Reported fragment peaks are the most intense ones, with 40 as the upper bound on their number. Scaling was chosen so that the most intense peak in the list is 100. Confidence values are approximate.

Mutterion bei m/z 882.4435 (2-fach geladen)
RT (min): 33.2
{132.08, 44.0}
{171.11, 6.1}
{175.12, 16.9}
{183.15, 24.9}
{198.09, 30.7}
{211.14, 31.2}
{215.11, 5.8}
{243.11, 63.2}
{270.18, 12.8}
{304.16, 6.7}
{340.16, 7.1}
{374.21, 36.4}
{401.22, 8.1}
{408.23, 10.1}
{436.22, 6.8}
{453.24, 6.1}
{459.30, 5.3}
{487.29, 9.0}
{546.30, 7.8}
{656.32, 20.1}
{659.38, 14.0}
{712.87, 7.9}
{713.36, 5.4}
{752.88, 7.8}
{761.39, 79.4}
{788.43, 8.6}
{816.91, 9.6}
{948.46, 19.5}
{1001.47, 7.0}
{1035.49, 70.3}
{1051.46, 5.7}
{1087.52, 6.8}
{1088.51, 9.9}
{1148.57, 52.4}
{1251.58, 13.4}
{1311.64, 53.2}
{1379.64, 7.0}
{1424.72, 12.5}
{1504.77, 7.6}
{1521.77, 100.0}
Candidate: [+57.0215]-GQPLYLSC[+57.0215]ELNKER (prob. 65%); something else (prob. 35%)
Precursor neutral mass: 1762.872 Da
Fragment assignments: 175.12 is y1; 304.16 is y2; 546.30 is y4; 659.38 is y5; 788.43 is y6; 948.46 is y7; 1035.49 is y8; 1148.57 is y9; 1311.64 is y10; 656.32 is y10^2; 1424.72 is y11; 712.87 is y11^2; 1521.77 is y12; 761.39 is y12^2; 243.11 is b2; 340.16 is b3; 453.24 is b4; 752.88 is y12-17^2; 816.91 is y13-17^2; 436.22 is b4-17; 215.11 is a2; 183.15 is int PL-28; 211.14 is int PL; 374.21 is int PLY; 487.29 is int PLYL

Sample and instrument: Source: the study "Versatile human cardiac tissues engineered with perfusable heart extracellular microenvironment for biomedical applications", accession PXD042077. The sample comes from Sus scrofa domesticus. Cleavage enzyme: trypsin. Instrument: Q Exactive HF; fragmentation: HCD.